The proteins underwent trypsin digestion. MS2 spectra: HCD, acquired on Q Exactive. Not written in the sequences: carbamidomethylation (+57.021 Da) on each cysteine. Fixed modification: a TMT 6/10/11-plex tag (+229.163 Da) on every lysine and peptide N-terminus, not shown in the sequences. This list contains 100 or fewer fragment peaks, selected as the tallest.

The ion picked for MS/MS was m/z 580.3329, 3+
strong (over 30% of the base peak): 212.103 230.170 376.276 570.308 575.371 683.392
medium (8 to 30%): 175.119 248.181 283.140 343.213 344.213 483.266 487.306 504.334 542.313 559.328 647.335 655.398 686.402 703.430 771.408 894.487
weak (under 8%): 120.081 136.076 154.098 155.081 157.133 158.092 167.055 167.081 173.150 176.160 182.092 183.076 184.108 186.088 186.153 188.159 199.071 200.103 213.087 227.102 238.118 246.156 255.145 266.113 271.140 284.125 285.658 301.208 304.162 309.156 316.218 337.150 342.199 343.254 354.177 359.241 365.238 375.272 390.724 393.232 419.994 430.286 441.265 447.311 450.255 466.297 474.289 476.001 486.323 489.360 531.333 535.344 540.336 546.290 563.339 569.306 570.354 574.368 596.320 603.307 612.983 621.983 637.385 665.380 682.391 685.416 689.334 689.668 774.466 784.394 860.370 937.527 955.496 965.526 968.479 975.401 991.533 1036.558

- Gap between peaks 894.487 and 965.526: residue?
  The gap equals 71.039 and corresponds to alanine (A), which has a residue mass of 71.037.

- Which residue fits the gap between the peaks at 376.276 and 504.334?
  A gap of 128.058 fits glutamine (Q), residue mass 128.059.

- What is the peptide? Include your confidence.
  - NPELPNAAQAQK 0.99

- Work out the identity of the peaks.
  m/z 376.276: y(1) +K
m/z 504.334: y(2) +Q
m/z 575.371: y(3) +A
m/z 703.430: y(4) +Q
m/z 774.466: y(5) +A
m/z 344.213: b(1) +N
m/z 441.265: b(2) +P
m/z 570.308: b(3) +E
m/z 683.392: b(4) +L
m/z 894.487: b(6) +PN
m/z 965.526: b(7) +A
m/z 1036.558: b(8) +A
m/z 486.323: y(2)-H2O
m/z 487.306: y(2)-NH3
m/z 685.416: y(4)-H2O
m/z 686.402: y(4)-NH3
m/z 665.380: b(4)-H2O
m/z 316.218: a(1)
m/z 542.313: a(3)
m/z 655.398: a(4)
m/z 937.527: a(7)
m/z 158.092: NA-CO internal
m/z 184.108: PN-CO internal
m/z 186.088: NA internal
m/z 200.103: AQ internal
m/z 212.103: PN internal
m/z 227.102: PE internal
m/z 271.140: AAQ internal
m/z 283.140: PNA internal
m/z 354.177: PNAA internal
m/z 230.170: whole tag

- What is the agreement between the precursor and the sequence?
  The expected m/z is 580.3333, making the error -0.6 ppm.

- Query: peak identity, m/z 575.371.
  m/z 575.371 is assigned as y(3), that is, the last 3 residues (AQK), charge 1+.

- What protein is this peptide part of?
  SWI/SNF-related matrix-associated actin-dependent regulator of chromatin subfamily A member 5 (SMARCA5, O60264), residues 803 to 814.